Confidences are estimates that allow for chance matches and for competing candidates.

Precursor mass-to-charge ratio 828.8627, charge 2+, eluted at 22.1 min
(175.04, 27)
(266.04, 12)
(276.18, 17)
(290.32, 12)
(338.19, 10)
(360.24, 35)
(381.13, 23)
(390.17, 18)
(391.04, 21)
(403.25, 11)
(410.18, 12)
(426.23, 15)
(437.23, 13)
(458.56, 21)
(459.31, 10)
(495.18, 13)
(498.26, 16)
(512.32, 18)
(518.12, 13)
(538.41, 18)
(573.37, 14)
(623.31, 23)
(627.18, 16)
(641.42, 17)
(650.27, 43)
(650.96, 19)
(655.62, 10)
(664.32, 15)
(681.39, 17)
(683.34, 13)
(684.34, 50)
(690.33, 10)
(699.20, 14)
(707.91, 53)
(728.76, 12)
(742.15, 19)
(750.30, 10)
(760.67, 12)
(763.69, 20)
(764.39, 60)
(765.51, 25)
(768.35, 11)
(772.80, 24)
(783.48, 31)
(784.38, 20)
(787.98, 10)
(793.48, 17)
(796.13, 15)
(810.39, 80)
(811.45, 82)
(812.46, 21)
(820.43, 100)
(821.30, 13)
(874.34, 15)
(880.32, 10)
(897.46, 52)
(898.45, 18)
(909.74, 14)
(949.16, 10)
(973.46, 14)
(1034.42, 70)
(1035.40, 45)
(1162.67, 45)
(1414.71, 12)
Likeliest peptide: IEDHQHNVGEC[Carbamidomethyl]YR (confidence 99%)
PTMs: carbamidomethylation on C11
Precursor error: -0.1 ppm
Explained intensity: 39%
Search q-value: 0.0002
Precursor neutral mass: 1655.711 Da
Ion assignments: y(1) = 175.04; y(2) = 338.19; y(3) = 498.26; y(4) = 627.18; y(5) = 684.34; y(6) = 783.48; y(7) = 897.46; y(8) = 1034.42; y(8)++ = 518.12; y(9) = 1162.67; y(10)++ = 650.27; y(11) = 1414.71; y(11)++ = 707.91; b(4) = 495.18; b(5) = 623.31; b(7) = 874.34; b(8) = 973.46; y(7)-NH3 = 880.32; y(6) isotope = 784.38; y(7) isotope = 898.45; y(8) isotope = 1035.40

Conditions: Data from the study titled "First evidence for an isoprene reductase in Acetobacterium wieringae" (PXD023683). Recorded for this sample: organism: enrichment culture (Acetobacterium wieringae and Comamonas sp.); material: cells; medium: H2/bicarbonate minimal medium; treatment: isoprene; time: 10 days. Enzyme: trypsin. Mass spectrometer: Orbitrap Fusion Lumos. Fragmentation method: HCD. MS2 resolution: low (0.5 m/z tolerance).